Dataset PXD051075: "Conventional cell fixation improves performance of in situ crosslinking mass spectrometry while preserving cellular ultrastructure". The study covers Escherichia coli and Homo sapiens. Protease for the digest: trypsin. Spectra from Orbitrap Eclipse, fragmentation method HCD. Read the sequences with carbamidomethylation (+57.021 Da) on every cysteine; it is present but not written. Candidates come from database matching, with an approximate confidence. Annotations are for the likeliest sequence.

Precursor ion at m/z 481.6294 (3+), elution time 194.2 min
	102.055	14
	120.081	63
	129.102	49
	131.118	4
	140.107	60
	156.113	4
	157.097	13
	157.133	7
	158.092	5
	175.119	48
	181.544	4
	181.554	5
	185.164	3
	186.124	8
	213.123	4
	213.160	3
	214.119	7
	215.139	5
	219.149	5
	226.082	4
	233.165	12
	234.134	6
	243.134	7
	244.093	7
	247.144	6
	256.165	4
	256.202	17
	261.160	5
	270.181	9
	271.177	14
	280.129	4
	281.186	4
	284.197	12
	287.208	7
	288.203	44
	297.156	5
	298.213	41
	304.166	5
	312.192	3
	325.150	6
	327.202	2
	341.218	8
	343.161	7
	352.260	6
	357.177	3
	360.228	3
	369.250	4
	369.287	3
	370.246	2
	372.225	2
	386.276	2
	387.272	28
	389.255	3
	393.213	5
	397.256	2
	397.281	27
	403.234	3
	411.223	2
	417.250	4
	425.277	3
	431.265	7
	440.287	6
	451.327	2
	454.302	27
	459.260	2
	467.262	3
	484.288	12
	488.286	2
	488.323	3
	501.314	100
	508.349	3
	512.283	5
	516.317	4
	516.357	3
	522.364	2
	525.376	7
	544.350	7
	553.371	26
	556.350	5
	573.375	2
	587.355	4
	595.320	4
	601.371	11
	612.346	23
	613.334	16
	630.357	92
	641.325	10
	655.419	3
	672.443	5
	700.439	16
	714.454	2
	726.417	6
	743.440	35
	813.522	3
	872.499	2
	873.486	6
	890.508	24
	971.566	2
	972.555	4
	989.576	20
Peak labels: y1 at 175.119, y2 at 288.203, y3 at 387.272, y4 at 501.314, y5 at 630.357, y6 at 743.440, y6++ at 372.225, y7 at 890.508, y8 at 989.576, y9++ at 587.355, b2 at 157.097, b3 at 270.181, b4 at 454.302, b5 at 553.371, b6 at 700.439, b7 at 813.522, y1-NH3 at 158.092, y2-NH3 at 271.177, y3-NH3 at 370.246, y4-NH3 at 484.288, y5-H2O at 612.346, y5-NH3 at 613.334, y6-NH3 at 726.417, y7-H2O at 872.499, y7-NH3 at 873.486, y8-H2O at 971.566, y8-NH3 at 972.555, a2 at 129.102, a5 at 525.376, a6 at 672.443, internal VL-CO at 185.164, internal NV-CO at 186.124, internal VL at 213.160, internal NV at 214.119, internal LE-CO at 215.139, internal VF-CO at 219.149, internal EN-H2O at 226.082, internal FL-CO at 233.165, internal LE at 243.134, internal EN at 244.093, internal VF at 247.144, internal K[Propionyl]V-CO at 256.202, internal FL at 261.160, internal K[Propionyl]V at 284.197, internal LK[Propionyl] at 298.213, internal ENV-H2O at 325.150, internal NVI at 327.202, internal ENV at 343.161, internal LEN at 357.177, internal VFL at 360.228, internal VLK[Propionyl] at 397.281, internal K[Propionyl]VF at 431.265, internal LK[Propionyl]VF at 544.350, imm E at 102.055, imm F at 120.081
Ranking:
  GVLK[Propionyl]VFLENVIR, 90%
Modified residues: propionylation on K4; Molecular formula: C68H115N17O17; Precursor error: +0.5 ppm; Share of listed intensity explained: 79%; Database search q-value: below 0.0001; Protein: Histone H4 (H4C1, P62805); Location: 57-68; Species: Homo sapiens; Precursor neutral mass: 1441.866 Da; Residues the ladder does not order: G1-V2